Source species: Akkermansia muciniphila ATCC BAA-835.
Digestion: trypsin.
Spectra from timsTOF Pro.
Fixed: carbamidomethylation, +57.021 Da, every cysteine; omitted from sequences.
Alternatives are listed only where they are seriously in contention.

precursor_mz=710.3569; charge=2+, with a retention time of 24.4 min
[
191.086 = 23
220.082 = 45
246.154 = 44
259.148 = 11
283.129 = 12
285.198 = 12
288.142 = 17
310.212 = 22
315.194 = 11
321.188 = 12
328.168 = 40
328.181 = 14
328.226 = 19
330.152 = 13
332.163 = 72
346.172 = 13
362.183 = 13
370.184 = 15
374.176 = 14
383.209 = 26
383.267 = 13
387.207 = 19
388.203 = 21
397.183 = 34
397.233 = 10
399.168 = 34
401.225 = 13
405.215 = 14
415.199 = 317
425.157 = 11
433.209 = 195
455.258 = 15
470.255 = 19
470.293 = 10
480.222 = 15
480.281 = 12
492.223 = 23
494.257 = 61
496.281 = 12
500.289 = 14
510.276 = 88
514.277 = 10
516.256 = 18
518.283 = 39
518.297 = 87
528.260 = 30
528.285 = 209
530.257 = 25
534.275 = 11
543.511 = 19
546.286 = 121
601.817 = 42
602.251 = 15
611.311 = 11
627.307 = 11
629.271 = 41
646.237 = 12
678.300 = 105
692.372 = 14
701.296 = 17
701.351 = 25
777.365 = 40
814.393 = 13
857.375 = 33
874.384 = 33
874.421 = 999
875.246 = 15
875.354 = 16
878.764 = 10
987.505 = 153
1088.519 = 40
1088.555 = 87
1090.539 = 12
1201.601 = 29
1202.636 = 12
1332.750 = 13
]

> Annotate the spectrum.
a2 191.086
y2 246.154
internal-LPV 310.212
b3 332.163
internal-PVW 383.209
a4 405.215
b4-H2O 415.199
b4 433.209
y4 492.223
y8++ 494.257
a5 518.297
b5-H2O 528.285
b5 546.286
internal-PVWMD 629.271
y5 678.300
precursor-H2O++ 701.351
y6 777.365
y7 874.421
y8 987.505
y9 1088.555

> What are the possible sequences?
SMITLPVWMDAR, probability 99%

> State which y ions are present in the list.
y2, y4, y5, y6, y7, y8 and y9.

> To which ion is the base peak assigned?
Peak m/z 874.421 -> y7: the last 7 residues (PVWMDAR), charge 1+.

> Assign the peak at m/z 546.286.
m/z: 546.286 | Ion: b5 | Description: the first 5 residues (SMITL), charge 1+

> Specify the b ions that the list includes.
b3, b4 and b5.